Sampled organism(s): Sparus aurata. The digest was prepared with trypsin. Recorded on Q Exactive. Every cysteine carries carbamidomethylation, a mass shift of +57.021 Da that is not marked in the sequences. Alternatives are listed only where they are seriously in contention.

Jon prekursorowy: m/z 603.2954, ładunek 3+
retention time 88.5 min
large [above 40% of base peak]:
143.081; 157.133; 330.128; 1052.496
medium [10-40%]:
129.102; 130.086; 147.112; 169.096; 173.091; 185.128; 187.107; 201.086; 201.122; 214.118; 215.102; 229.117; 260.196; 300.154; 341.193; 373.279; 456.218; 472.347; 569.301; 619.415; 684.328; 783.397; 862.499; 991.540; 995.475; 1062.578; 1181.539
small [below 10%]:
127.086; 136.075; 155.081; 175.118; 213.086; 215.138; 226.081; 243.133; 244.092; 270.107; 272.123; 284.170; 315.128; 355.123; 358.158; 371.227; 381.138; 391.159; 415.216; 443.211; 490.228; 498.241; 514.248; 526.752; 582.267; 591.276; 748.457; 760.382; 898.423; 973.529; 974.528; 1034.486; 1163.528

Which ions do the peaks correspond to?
{"147.112": "y(1)", "284.170": "y(2)", "341.193": "y(3)", "456.218": "y(4)", "569.301": "y(5)", "684.328": "y(6)", "783.397": "y(7)", "898.423": "y(8)", "995.475": "y(9)", "498.241": "y(9)++", "1052.496": "y(10)", "526.752": "y(10)++", "1181.539": "y(11)", "591.276": "y(11)++", "185.128": "b(2)", "300.154": "b(3)", "514.248": "b(5)", "129.102": "y(1)-H2O", "130.086": "y(1)-NH3", "1034.486": "y(10)-H2O", "1163.528": "y(11)-H2O", "582.267": "y(11)-H2O++", "157.133": "a(2)", "127.086": "int. GP-CO", "155.081": "int. GP", "187.107": "int. DV-CO", "201.122": "int. ID-CO", "213.086": "int. PD", "215.102": "int. DV", "215.138": "int. IE-CO", "229.117": "int. ID", "243.133": "int. IE", "270.107": "int. GPD", "330.128": "int. DVD", "358.158": "int. DIE", "443.211": "int. IDVD"}

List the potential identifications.
1. AIDVDIEGPDVDIDGHK [almost certain, 99%]
Likely co-fragmented peptide: AAAENEFVLLK, 2+, precursor 602.83. Ions: b(2) 143.081, b(3) 214.118, y(2) 260.196, y(3) 373.279, y(4) 472.347, y(5) 619.415, y(6) 748.457, y(7) 862.499, y(8) 991.540, y(9) 1062.578